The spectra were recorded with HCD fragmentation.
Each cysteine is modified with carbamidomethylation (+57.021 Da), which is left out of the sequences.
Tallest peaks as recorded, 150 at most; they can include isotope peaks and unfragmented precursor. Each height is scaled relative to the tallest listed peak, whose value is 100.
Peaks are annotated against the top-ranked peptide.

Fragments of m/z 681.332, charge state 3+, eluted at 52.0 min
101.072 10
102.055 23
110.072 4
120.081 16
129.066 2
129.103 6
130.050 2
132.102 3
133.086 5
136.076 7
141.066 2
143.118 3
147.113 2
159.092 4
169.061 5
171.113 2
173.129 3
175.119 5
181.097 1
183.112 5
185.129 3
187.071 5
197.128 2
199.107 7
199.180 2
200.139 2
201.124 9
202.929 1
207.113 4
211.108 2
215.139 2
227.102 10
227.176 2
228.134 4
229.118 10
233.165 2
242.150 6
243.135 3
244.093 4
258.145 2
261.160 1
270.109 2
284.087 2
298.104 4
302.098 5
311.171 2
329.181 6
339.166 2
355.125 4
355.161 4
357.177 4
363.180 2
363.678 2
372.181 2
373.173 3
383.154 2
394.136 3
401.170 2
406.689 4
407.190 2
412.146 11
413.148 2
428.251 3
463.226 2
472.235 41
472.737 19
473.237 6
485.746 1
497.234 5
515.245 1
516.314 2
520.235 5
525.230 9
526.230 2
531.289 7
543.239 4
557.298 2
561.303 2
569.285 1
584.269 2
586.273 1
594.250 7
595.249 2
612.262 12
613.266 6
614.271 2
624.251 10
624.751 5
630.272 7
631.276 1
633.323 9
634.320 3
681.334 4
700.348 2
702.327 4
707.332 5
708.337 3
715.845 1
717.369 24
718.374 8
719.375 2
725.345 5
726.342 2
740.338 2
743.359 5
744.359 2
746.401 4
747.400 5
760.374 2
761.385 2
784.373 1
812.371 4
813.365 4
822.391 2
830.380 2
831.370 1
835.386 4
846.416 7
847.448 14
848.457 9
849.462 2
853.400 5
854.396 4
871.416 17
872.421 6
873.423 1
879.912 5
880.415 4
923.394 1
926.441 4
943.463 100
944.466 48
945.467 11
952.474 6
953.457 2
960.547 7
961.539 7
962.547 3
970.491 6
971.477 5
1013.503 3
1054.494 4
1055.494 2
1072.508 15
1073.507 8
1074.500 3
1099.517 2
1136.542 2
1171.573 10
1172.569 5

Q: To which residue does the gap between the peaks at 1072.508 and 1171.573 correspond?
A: Subtraction gives 99.065, which matches the residue mass of valine (V) (99.068).

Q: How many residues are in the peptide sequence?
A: Number of residues: 18.

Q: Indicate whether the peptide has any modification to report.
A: No modifications to list.

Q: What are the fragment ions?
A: 132.102 = y1 +L, 531.289 = y4 +RNE, 717.369 = y5 +W, 846.416 = y6 +E, 943.463 = y7 +P, 472.235 = y7^2+, 1072.508 = y8 +E, 1171.573 = y9 +V, 187.071 = b2 +EG, 543.239 = b6, 630.272 = b7 +S, 743.359 = b8 +L, 871.416 = b9 +Q, 970.491 = b10 +V, 1099.517 = b11 +E, 243.135 = y2-H2O, 357.177 = y3-H2O, 700.348 = y5-NH3, 926.441 = y7-NH3, 463.226 = y7-H2O^2+, 1054.494 = y8-H2O, 169.061 = b2-H2O, 298.104 = b3-H2O, 355.125 = b4-H2O, 412.146 = b5-H2O, 525.230 = b6-H2O, 612.262 = b7-H2O, 725.345 = b8-H2O, 853.400 = b9-H2O, 952.474 = b10-H2O, 953.457 = b10-NH3, 102.055 = a1, 515.245 = a6, 681.334 = parent^3+, 143.118 = internal GL-CO, 171.113 = internal GL, 173.129 = internal LS-CO, 183.112 = internal LS-H2O, 199.107 = internal EP-CO, 200.139 = internal QV-CO, 201.124 = internal LS, 211.108 = internal VE-H2O, 227.102 = internal EP, 228.134 = internal QV, 229.118 = internal VE, 242.150 = internal LQ, 244.093 = internal NE, 258.145 = internal GLS, 311.171 = internal SLQ-H2O, 329.181 = internal SLQ, 428.251 = internal SLQV, 569.285 = internal PEWR, 586.273 = internal EWRN, 812.371 = internal PEWRNE, 101.072 = Imm-Q, 159.092 = Imm-W, 413.148 = b5-H2O isotope, 472.737 = y7^2+ isotope, 473.237 = y7^2+ 2nd isotope, 526.230 = b6-H2O isotope, 613.266 = b7-H2O isotope, 614.271 = b7-H2O 2nd isotope, 631.276 = b7 isotope, 718.374 = y5 isotope, 719.375 = y5 2nd isotope, 726.342 = b8-H2O isotope, 744.359 = b8 isotope, 872.421 = b9 isotope, 873.423 = b9 2nd isotope, 944.466 = y7 isotope, 945.467 = y7 2nd isotope, 1055.494 = y8-H2O isotope, 1073.507 = y8 isotope, 1172.569 = y9 isotope

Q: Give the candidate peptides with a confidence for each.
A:
1. EGEGGLSLQVEPEWRNEL: 99%

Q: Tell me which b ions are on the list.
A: b2, b6, b7, b8, b9, b10 and b11.

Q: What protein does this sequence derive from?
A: Helicase MOV-10 (MOV10, Q9HCE1), residues 986 to 1003.

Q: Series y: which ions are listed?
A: y1, y4, y5, y6, y7, y8 and y9.